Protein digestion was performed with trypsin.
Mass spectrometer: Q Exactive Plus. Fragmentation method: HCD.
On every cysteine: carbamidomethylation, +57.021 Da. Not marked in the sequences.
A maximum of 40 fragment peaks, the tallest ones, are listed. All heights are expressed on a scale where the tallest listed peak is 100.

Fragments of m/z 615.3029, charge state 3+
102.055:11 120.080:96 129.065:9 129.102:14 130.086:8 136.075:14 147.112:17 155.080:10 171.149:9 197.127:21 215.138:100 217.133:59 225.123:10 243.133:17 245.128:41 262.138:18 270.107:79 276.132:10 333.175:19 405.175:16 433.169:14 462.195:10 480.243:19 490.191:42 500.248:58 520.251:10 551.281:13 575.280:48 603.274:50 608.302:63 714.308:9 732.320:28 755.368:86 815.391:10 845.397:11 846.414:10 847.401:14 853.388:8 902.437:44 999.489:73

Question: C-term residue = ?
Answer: It is lysine (K).

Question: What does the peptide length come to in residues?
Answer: It contains 17 residues.

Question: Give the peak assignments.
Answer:
y1 147.112
y2 262.138
y3 333.175
y4 480.243
y5 551.281
y6 608.302
y7 755.368
y8 902.437
y9 999.489
y9²⁺ 500.248
b2 243.133
b7 732.320
b8 845.397
y1-H2O 129.102
y1-NH3 130.086
b2-H2O 225.123
b7-H2O 714.308
a1 102.055
a2 215.138
GA internal 129.065
PG internal 155.080
PF-CO internal 217.133
PF internal 245.128
PGD internal 270.107
FGA internal 276.132
AFAD internal 405.175
PGDY internal 433.169
PGDYG internal 490.191
PFFGA internal 520.251
PGDYGL internal 603.274
imm. F 120.080
imm. Y 136.075

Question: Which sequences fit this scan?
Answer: {"EIPGDYGLPFFGAFADK": "99%"}

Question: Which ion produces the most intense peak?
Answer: The identity of the m/z 215.138 peak is a2: the first 2 residues (EI), charge 1+, minus CO.